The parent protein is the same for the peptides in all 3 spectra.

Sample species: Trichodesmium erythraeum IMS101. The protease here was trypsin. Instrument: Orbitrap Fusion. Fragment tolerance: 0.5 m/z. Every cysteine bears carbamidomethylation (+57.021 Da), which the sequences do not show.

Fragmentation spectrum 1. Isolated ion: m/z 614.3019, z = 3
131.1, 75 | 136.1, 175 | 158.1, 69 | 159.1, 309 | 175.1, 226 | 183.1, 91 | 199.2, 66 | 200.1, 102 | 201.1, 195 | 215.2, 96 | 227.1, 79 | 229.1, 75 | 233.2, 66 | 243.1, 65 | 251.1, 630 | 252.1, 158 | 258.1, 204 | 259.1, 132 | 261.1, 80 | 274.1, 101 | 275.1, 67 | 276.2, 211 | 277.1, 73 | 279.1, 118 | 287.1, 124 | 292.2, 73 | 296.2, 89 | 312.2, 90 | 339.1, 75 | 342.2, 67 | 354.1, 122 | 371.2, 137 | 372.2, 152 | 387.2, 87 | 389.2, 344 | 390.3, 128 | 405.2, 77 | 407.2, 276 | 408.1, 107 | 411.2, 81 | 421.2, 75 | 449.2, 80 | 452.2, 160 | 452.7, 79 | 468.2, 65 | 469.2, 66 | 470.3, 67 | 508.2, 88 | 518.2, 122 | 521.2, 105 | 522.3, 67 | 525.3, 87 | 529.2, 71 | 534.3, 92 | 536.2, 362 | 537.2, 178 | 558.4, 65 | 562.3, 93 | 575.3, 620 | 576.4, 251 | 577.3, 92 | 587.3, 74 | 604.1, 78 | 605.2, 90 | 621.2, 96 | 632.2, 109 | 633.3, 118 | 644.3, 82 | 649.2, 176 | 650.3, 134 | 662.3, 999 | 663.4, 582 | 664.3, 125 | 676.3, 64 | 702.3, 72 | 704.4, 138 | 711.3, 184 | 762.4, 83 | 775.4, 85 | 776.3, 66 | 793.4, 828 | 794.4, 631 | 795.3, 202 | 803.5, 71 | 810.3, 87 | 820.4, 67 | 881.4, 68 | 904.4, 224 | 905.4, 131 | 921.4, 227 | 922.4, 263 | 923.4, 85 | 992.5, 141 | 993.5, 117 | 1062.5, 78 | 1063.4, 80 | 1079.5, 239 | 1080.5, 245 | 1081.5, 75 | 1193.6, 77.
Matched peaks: imm(Y) (136.1), y1-NH3 (158.1), imm(W) (159.1), y1 (175.1), a2 (251.1), y2-H2O (258.1), y2 (276.2), b2 (279.1), y3-NH3 (372.2), y3 (389.2), y3 M+1 (390.3), b3 (407.2), b3 M+1 (408.1), a4 (508.2), b4-H2O (518.2), b4 (536.2), y4 (575.3), y4 M+1 (576.4), a5 (621.2), b5-NH3 (632.2), y5-H2O or y11-H2O++ (644.3), b5 (649.2), y5 (662.3), b6 (762.4), y6 (793.4), y7-NH3 (904.4), y7-NH3 M+1 (905.4), y7 (921.4), y8 (992.5), y9-NH3 (1062.5), y9 (1079.5)
Rank 1: DYQELLSAQMSWITR [99%]

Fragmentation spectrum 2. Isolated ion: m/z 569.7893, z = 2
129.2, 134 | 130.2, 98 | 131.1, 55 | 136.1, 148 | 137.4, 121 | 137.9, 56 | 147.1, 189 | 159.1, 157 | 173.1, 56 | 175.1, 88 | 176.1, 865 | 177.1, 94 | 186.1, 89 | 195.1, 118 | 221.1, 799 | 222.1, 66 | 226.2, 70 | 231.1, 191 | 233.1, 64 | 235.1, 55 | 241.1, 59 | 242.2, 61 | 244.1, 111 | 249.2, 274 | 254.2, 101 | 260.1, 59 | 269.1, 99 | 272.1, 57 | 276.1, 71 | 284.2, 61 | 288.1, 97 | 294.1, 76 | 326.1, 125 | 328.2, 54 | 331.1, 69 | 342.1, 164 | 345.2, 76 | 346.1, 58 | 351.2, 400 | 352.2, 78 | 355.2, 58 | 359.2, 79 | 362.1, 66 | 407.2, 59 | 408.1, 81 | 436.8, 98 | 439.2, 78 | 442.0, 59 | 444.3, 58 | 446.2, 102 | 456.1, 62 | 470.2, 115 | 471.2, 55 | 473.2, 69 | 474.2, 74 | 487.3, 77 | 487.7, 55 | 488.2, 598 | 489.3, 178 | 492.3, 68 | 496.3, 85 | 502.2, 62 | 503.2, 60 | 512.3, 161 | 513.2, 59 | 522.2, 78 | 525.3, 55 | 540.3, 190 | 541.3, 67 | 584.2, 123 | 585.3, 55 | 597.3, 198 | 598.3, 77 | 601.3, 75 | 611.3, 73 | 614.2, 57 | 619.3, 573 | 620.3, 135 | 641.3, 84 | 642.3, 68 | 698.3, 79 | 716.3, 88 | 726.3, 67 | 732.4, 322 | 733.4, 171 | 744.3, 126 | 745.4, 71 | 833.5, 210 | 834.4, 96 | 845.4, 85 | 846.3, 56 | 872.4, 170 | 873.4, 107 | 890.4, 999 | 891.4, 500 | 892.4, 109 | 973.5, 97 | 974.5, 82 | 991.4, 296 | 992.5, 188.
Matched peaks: y1-H2O (129.2), y1 (147.1), a2 (221.1), b2-H2O (231.1), b2 (249.2), y2-H2O (276.1), b3-H2O (288.1), y2 (294.1), y3 (351.2), y3 M+1 (352.2), b4 (407.2), y4-H2O (470.2), y4 (488.2), y4 M+1 (489.3), a5 (492.3), y9++ (496.3), b5-H2O (502.2), y5-H2O (601.3), y5 (619.3), y5 M+1 (620.3), y6 (732.4), y6 M+1 (733.4), y7 (833.5), y7 M+1 (834.4), b8 (845.4), b8 M+1 (846.3), y8-H2O (872.4), y8 (890.4), y8 M+1 (891.4), y9-H2O (973.5), y9 (991.4)
Rank 1: FTGTIMHGFK [99%]

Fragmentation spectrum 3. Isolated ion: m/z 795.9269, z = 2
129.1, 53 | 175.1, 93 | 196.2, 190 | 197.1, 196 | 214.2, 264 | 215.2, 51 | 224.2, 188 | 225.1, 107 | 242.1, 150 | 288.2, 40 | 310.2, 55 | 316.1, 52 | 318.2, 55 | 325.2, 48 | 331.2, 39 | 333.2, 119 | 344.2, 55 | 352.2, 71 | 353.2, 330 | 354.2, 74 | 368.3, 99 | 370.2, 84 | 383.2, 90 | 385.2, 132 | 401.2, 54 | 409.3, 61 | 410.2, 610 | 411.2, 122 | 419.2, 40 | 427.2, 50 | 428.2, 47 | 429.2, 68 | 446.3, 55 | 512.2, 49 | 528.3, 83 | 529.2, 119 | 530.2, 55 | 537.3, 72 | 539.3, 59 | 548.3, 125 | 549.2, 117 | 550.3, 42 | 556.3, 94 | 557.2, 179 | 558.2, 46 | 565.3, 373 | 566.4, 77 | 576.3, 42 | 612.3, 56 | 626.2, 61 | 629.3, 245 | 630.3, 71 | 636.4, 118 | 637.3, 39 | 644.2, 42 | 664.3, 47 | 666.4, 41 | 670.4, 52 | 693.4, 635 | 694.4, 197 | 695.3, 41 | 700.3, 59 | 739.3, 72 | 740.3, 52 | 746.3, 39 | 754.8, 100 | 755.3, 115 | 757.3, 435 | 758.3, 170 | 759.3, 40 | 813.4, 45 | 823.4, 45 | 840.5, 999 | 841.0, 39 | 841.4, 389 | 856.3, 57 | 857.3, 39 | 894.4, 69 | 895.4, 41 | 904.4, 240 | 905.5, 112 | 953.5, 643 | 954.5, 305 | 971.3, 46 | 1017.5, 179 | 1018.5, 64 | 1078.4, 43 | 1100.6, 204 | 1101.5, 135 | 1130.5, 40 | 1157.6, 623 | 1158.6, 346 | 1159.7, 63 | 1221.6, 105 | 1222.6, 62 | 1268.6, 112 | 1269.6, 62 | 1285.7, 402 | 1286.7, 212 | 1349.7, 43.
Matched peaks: y1 (175.1), a2 (214.2), b2-H2O (224.2), b2 (242.1), y2 (288.2), b3-H2O (352.2), b3-NH3 (353.2), b3-NH3 M+1 (354.2), y3-NH3 (368.3), b3 (370.2), y3 (385.2), b4-H2O (409.3), b4-NH3 (410.2), b4-NH3 M+1 (411.2), b4 (427.2), b5-H2O (556.3), b5-NH3 (557.2), b5-NH3 M+1 (558.2), y5-NH3 (612.3), y5 (629.3), y5 M+1 (630.3), b6-NH3 (670.4), y6 (700.3), y7 (757.3), y7 M+1 (758.3), y8 (904.4), y8 M+1 (905.5), y9 (1017.5), y9 M+1 (1018.5), y11 (1221.6), y11 M+1 (1222.6), b12-H2O (1285.7), b12-H2O M+1 (1286.7), y12 (1349.7)
Rank 1: QLQGFLFGAPM[Oxidation]PIR [99%]

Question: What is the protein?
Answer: 4-hydroxybenzoate brominase (decarboxylating) (Tery_3826, Q10Y04).

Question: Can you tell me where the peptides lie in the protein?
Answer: FTGTIMHGFK (150-159), DYQELLSAQMSWITR (229-243), QLQGFLFGAPMPIR (473-486).

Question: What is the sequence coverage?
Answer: The peptides cover 39 of the 638 residues, i.e. 6%.